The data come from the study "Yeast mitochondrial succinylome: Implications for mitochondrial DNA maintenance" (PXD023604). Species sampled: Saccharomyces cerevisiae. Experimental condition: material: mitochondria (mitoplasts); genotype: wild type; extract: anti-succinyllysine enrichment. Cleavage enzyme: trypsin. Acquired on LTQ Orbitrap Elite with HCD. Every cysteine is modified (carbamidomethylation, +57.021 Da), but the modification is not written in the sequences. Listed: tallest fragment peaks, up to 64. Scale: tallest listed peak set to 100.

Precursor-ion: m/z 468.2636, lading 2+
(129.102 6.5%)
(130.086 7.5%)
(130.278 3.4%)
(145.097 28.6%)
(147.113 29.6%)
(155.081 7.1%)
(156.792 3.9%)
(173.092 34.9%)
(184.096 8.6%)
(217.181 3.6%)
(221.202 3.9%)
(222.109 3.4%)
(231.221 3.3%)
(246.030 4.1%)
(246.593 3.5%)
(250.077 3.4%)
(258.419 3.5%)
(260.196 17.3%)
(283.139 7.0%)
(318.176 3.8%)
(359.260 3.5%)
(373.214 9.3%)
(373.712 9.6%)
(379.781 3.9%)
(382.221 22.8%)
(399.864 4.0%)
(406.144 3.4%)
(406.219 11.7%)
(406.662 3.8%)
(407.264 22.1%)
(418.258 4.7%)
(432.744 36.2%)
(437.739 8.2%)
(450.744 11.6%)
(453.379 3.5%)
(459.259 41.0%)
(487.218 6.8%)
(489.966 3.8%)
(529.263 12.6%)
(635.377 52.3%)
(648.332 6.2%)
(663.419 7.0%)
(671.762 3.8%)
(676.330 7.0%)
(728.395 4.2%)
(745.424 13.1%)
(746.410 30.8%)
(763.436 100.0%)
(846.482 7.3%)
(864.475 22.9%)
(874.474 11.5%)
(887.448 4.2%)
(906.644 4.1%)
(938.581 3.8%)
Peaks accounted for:
mz,ion
147.113,y1
260.196,y2
407.264,y3
635.377,y4
763.436,y5
382.221,y5++
864.475,y6
432.744,y6++
173.092,b2
529.263,b4
676.330,b5
129.102,y1-H2O
130.086,y1-NH3
746.410,y5-NH3
373.712,y5-NH3++
155.081,b2-H2O
283.139,b3-H2O
145.097,a2
648.332,a5
459.259,precursor-H2O++
Likeliest peptide: ATQK[+100.0160]FLK - 99%
Modifications: succinylation on K4
Explained intensity: 73%
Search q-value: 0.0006
Neutral mass: 934.513 Da